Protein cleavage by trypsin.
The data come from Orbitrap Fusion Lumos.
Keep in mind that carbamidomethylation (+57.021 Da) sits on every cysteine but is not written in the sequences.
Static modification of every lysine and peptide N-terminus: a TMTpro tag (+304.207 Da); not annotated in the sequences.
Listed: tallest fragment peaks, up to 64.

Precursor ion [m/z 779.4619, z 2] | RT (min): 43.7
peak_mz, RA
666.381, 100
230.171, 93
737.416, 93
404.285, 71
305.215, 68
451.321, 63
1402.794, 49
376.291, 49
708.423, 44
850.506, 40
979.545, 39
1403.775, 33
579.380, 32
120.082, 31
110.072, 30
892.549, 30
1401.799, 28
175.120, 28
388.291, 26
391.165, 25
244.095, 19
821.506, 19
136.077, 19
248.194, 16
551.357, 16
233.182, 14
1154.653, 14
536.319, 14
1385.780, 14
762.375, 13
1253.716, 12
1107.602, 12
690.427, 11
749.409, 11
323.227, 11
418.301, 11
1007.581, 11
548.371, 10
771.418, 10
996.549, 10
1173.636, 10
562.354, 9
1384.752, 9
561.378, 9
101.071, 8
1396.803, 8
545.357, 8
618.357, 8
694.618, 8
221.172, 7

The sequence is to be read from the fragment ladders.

Precursor m/z 779.4619 at 2+ works out to 1556.909 Da neutral mass.

y series, reading in from the C-terminus, initial value water plus a proton (19.018):
y1 451.321: +432.303 = K(+304.21)
y2 579.380: +128.059 = Q
y3 708.423: +129.043 = E
y4 821.506: +113.083 = L/I
y5 892.549: +71.043 = A
y6 1007.581: +115.032 = D
y7 1154.653: +147.072 = F
Remaining mass between the last y ion and MH+: 403.26 = V with the terminal +304.21

Reading the b ions from the N-terminus, with a proton (1.007) as the start:
b1 404.285: +403.278 = V with the terminal +304.21
b2 551.357: +147.072 = F
b3 666.381: +115.024 = D
b4 737.416: +71.035 = A
b5 850.506: +113.090 = L/I
b6 979.545: +129.039 = E
b7 1107.602: +128.057 = Q
MH+ minus water minus the last b ion: 432.30 = K(+304.21)

The matching sequence is VFDAIEQK, which has a calculated mass of 1556.906 Da. The mass differences alone cannot distinguish L from I.

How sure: 99%
Assigned peaks:
y1+ 451.32
y2+ 579.38
y3+ 708.42
y4+ 821.51
y5+ 892.55
y6+ 1007.58
y7+ 1154.65
b1+ 404.29
b2+ 551.36
b3+ 666.38
b4+ 737.42
b5+ 850.51
b6+ 979.55
b7+ 1107.60
y2-NH3+ 562.35
a1+ 376.29
imm(Q) 101.07
imm(F) 120.08
whole tag 305.22